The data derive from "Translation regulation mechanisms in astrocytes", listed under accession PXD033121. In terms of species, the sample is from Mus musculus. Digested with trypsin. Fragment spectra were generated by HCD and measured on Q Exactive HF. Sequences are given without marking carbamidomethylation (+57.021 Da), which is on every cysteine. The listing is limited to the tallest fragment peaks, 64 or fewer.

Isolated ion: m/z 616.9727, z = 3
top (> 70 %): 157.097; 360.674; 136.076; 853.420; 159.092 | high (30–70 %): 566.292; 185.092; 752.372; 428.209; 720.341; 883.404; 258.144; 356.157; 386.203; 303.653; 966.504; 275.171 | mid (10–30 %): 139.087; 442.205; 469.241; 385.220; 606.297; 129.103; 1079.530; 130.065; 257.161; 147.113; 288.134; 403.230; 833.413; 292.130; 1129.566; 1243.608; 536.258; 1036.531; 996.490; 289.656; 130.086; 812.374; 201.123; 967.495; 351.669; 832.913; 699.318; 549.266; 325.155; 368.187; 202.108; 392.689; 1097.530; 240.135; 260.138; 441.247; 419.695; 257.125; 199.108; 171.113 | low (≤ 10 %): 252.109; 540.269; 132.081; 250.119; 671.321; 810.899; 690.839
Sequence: (+26)-ASGNIHNYLTWYQQK
Probability correct: 80%
Precursor neutral mass: 1847.896 Da
Peak annotations: 129.103 [y1-H2O], 130.086 [y1-NH3], 136.076 [Imm-Y], 147.113 [y1], 157.097 [a2], 159.092 [Imm-W], 185.092 [b2], 252.109 [int HN], 257.125 [int QQ], 257.161 [y2-H2O], 258.144 [y2-NH3], 260.138 [int TW-CO], 275.171 [y2], 288.134 [int TW], 292.130 [int YQ], 303.653 [b6++], 351.669 [b7-H2O++], 356.157 [b4], 360.674 [b7++], 385.220 [y3-H2O], 386.203 [y3-NH3], 403.230 [y3], 441.247 [a5], 442.205 [b8++], 469.241 [b5], 540.269 [b10-H2O++], 549.266 [b10++], 566.292 [y4], 606.297 [b6], 690.839 [y10++], 720.341 [b7], 752.372 [y5], 832.913 [y13++], 833.413 [y13++ M+1], 853.420 [y6], 883.404 [b8], 966.504 [y7], 996.490 [b9], 1079.530 [b10-H2O], 1097.530 [b10], 1129.566 [y8], 1243.608 [y9]